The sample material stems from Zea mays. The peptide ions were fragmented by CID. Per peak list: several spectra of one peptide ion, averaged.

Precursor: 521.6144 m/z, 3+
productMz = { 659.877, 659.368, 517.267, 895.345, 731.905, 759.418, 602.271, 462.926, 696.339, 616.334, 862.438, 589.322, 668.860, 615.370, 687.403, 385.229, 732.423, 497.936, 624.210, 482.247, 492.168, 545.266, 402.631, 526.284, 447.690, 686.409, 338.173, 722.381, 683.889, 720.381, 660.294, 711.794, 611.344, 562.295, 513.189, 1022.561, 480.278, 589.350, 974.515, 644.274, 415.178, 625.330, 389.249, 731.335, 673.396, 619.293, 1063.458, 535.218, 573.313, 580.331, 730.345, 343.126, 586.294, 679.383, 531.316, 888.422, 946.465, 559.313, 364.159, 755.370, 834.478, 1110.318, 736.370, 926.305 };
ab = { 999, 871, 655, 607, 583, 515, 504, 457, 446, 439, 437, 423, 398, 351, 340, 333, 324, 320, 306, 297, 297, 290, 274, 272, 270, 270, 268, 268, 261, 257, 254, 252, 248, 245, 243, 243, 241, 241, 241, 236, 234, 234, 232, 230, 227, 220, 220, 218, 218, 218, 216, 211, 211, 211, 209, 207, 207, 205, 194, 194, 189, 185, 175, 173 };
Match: KQSGGSGQFADIIVR - 0.90
Mods: none
Elemental formula: C67H111N21O22
Theoretical neutral mass: 1561.8213 Da
Fragment matches: {"a6": 517.27, "b6": 545.27, "y11-17(2+)": 573.31, "b7": 602.27, "y5": 615.37, "y6": 686.41, "b8": 730.35, "b11": 1063.46}